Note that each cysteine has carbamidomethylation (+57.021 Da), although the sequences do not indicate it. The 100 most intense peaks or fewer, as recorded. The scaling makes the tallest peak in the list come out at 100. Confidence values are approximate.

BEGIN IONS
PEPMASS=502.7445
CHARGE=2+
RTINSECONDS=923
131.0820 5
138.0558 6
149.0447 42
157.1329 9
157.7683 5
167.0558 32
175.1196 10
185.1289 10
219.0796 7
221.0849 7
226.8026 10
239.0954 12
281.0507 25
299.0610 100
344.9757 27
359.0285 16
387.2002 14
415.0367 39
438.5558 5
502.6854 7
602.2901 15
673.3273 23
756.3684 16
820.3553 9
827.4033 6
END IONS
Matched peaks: 175.1196 [y1], 387.2002 [y3], 602.2901 [y5], 673.3273 [y6], 820.3553 [y7], 185.1289 [b2], 756.3684 [y7-CH4SO], 827.4033 [y8-CH4SO], 157.1329 [a2]
First choice: IAM[Oxidation]ASQPDR, probability 0.99
Molecular formula: C40H69N13O15S; Monoisotopic mass: 1003.4757 Da; Precursor mass error: -1.2 ppm; Intensity explained: 25%; From protein: Non-specific lipid-transfer -like (OLEA9_A096413, A0A8S0SHW3); Position in protein: 63-71; Taxon: Olea europaea

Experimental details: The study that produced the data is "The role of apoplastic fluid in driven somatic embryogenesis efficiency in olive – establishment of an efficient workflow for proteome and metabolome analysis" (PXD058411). The sample material stems from Olea europaea subsp. europaea. The sample: strain: cultivar Galega vulgar, embryogenic line; material: conditioned culture medium (secretome). The enzyme used for digestion was trypsin. Instrument used: Orbitrap Exploris 240.